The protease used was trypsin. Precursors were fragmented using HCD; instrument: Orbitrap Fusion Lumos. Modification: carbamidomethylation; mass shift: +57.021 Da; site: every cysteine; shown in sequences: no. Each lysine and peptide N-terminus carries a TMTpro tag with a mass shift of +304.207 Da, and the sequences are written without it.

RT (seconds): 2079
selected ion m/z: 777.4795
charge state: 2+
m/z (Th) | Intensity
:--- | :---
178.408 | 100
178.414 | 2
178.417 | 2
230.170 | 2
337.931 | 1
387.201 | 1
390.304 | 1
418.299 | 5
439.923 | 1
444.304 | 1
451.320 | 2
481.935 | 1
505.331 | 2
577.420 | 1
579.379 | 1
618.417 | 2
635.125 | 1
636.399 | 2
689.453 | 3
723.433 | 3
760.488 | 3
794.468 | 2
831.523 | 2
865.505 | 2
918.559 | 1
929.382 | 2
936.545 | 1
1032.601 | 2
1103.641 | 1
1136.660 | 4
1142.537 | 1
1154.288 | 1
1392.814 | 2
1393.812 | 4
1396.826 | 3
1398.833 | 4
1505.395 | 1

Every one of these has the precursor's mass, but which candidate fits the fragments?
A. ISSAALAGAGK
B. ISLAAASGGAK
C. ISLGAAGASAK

Which one? B, ISLAAASGGAK.

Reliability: near certain
Interpreted peaks: 390.304 is a1 | 418.299 is b1 | 451.320 is y1 | 505.331 is b2 | 579.379 is y3 | 618.417 is b3 | 636.399 is y4 | 689.453 is b4 | 723.433 is y5 | 760.488 is b5 | 794.468 is y6 | 831.523 is b6 | 865.505 is y7 | 918.559 is b7 | 936.545 is y8 | 1032.601 is b9 | 1103.641 is b10 | 1136.660 is y10